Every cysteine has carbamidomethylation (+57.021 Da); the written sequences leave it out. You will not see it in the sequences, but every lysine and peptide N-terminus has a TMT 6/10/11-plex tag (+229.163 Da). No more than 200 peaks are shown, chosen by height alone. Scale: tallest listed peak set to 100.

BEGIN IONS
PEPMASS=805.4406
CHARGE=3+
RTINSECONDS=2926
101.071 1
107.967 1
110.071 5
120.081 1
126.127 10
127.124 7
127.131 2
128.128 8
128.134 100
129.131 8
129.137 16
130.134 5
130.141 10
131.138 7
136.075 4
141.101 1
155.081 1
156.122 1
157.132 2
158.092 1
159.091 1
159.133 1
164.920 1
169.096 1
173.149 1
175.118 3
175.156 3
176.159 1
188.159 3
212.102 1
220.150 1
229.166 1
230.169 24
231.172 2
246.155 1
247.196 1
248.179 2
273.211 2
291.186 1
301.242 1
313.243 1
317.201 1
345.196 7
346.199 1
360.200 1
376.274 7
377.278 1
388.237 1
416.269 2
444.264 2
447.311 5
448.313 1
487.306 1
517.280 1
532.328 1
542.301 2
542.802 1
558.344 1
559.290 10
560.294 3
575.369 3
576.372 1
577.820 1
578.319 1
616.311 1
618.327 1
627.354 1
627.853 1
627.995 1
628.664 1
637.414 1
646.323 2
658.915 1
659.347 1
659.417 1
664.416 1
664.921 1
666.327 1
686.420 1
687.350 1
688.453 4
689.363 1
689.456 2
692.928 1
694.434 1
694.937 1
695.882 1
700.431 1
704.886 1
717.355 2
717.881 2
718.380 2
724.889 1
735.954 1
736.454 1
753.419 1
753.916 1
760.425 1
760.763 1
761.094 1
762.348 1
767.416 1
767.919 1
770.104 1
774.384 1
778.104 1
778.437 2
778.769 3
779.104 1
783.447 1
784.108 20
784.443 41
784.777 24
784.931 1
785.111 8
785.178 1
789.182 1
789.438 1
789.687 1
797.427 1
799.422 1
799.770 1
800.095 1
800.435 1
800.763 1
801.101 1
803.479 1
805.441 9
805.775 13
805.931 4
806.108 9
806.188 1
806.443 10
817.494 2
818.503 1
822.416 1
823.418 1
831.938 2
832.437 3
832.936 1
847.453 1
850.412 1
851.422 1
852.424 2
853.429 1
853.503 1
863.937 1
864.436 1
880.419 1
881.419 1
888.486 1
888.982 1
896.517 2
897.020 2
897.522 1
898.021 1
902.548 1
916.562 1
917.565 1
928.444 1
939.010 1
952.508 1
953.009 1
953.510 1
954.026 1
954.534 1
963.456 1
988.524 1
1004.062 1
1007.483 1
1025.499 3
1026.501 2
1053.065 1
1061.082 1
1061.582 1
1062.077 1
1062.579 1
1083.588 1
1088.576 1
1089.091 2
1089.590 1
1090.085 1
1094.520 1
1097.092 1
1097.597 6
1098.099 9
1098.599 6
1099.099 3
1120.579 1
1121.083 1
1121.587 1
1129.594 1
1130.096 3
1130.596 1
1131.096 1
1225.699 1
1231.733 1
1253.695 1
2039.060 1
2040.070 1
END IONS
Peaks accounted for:
mz,ion
376.274,y1
447.311,y2
575.369,y3
688.453,y4
817.494,y5
916.562,y6
637.414,y7++
694.434,y8++
345.196,b1
444.264,b2
559.290,b3
646.323,b4
717.355,b5
880.419,b6
799.422,b10++
863.937,b11++
2039.060,b14
558.344,y3-NH3
963.456,b7-CH4SO
317.201,a1
416.269,a2
618.327,a4
689.363,a5
852.424,a6
784.108,parent-CH4SO+++
799.770,parent-NH3+++
805.441,parent+++
101.071,immonium Q
136.075,immonium Y
230.169,cleaved tag
126.127,tag reporter
127.124,tag reporter
127.131,tag reporter
128.128,tag reporter
128.134,tag reporter
129.131,tag reporter
129.137,tag reporter
130.134,tag reporter
130.141,tag reporter
131.138,tag reporter
231.172,cleaved tag isotope
346.199,b1 isotope
377.278,y1 isotope
448.313,y2 isotope
560.294,b3 isotope
576.372,y3 isotope
689.456,y4 isotope
694.937,y8++ isotope
784.443,parent-CH4SO+++ isotope
784.777,parent-CH4SO+++ 2nd isotope
785.111,parent-CH4SO+++ 3rd isotope
805.775,parent+++ isotope
806.108,parent+++ 2nd isotope
806.443,parent+++ 3rd isotope
818.503,y5 isotope
853.429,a6 isotope
864.436,b11++ isotope
881.419,b6 isotope
917.565,y6 isotope
2040.070,b14 isotope
Proposed sequence: DVDSAYM(ox)NKVELQAK
Probability: 0.99
Molecular formula: C97[13C]12H179N22[15N]3O33S
Monoisotopic mass: 2413.3131 Da
Intensity explained: 72%
Cleavages seen: 14 of 14
Precursor neutral mass: 2413.300 Da
Order taken from the database: none

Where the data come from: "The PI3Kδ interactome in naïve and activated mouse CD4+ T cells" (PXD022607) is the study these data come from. Biological source: Mus musculus. Digestion: trypsin. MS/MS on Q Exactive Plus, fragmentation by HCD.